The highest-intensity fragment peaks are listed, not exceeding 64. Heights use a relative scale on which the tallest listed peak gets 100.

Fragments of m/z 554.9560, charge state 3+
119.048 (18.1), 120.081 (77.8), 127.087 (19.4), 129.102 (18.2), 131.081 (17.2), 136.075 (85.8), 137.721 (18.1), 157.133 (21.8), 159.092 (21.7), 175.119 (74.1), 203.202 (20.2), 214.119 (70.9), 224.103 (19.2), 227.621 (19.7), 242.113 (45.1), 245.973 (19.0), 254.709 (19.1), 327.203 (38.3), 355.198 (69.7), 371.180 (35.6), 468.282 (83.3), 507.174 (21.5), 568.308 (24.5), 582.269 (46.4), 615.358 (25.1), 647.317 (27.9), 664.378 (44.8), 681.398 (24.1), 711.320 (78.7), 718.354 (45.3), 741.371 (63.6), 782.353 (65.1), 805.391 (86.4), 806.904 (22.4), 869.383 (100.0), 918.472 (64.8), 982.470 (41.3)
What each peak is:
  175.119 y1 +R
  582.269 y4 +M(+15.99)M(+15.99)L
  711.320 y5 +E
  782.353 y6 +A
  869.383 y7 +S
  982.470 y8 +L
  214.119 b2 +VN
  568.308 b6
  681.398 b7 +I
  647.317 y5-CH4SO
  718.354 y6-CH4SO
  805.391 y7-CH4SO
  918.472 y8-CH4SO
  224.103 internal PGS-H2O
  242.113 internal PGS
  355.198 internal PGSL
  468.282 internal PGSLI
First choice: VNPGSLILSAEM(+15.99)M(+15.99)LR
Match probability: 99%
Mass error: -1.1 ppm
Share of listed intensity explained: 61%
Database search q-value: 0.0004
Precursor neutral mass: 1661.846 Da

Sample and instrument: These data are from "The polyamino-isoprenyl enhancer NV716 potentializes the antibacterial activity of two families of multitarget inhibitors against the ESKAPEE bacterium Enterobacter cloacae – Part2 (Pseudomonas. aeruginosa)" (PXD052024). Taxonomy: Pseudomonas aeruginosa BWHPSA046. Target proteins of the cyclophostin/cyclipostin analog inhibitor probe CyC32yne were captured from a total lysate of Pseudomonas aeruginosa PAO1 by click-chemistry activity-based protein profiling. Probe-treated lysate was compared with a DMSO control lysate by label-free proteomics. Recorded for this sample: strain: PAO1; material: total cell lysate; extract: streptavidin enrichment of desthiobiotin-clicked proteins. Protease for the digest: trypsin. Measurements were performed with Q Exactive Plus as the instrument. Note that fragments of known charge are reported as if singly charged.